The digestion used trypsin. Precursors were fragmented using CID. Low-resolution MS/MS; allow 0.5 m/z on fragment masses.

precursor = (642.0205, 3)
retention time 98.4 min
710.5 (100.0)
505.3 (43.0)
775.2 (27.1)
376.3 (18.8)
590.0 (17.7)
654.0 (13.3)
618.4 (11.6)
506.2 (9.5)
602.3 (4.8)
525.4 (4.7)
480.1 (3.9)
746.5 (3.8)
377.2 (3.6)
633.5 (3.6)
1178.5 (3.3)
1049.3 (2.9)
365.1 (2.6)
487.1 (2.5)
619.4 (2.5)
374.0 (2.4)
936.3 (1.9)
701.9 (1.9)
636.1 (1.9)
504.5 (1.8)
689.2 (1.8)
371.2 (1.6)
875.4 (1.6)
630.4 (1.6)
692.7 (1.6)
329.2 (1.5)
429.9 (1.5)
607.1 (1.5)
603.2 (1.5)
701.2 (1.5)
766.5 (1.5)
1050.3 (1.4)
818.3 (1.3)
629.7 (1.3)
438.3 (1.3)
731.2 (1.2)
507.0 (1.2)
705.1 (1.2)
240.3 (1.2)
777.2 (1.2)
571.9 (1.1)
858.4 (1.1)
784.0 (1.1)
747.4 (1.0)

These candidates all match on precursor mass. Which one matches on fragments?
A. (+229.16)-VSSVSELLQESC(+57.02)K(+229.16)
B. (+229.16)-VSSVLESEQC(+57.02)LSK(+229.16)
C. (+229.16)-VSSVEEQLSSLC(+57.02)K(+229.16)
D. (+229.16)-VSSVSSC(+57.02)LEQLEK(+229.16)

D fits best. Ion types: b and y; matched: 6 for A, 3 for B, 5 for C and 13 for D.

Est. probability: 99%
Peak assignments: 376.3 [y1], 377.2 [y1 13C], 487.1 [y2-H2O], 505.3 [y2], 506.2 [y2 13C], 525.4 [b8(2+)], 590.0 [b9(2+)], 602.3 [b4], 603.2 [b4 13C], 618.4 [y3 or y8(2+)], 654.0 [b10(2+)], 710.5 [b11(2+)], 746.5 [y4], 747.4 [y4 13C], 775.2 [b12(2+)], 1049.3 [b8], 1050.3 [b8 13C], 1178.5 [b9]